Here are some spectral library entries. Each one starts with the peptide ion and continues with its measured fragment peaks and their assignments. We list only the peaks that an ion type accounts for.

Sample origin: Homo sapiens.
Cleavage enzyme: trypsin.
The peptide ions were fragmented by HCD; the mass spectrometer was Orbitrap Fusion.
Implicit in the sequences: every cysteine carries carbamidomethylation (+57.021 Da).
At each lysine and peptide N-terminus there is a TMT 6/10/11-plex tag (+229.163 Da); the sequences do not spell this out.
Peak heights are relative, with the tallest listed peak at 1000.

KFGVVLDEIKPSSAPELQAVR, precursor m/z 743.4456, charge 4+
175.119, 199 "y1"
230.170, 206 "whole tag"
406.735, 91 "y7++"
445.797, 425 "b4++"
495.331, 422 "b5++"
551.874, 262 "b6++"
586.368, 125 "y5"
606.388, 819 "b10+++"
609.387, 533 "b7++"
673.909, 292 "b8++"
696.757, 120 "b13+++"
720.438, 196 "b14+++"
730.450, 162 "b9++"
730.955, 165 "b9++ 13C"
738.945, 253 "p-H2O++++"
739.193, 187 "p-NH3++++"
739.446, 257 "p-NH3++++ 13C"
739.692, 239 "p-NH3++++ 13C2"
756.441, 257 "y12++"
795.807, 244 "b16+++"
812.465, 250 "y7"
812.984, 165 "y13++"
813.478, 270 "y13++ 13C"
833.500, 119 "b17+++"
877.506, 334 "y14++"
909.082, 163 "b10++"
935.019, 259 "y15++"
970.529, 117 "y9"
991.558, 335 "y16++"
1041.096, 280 "y17++"
1080.154, 96 "b14++"
1154.616, 1000 "y11"
1192.677, 97 "y20++"
1193.194, 121 "b16++"
Reliability: very strong, 99%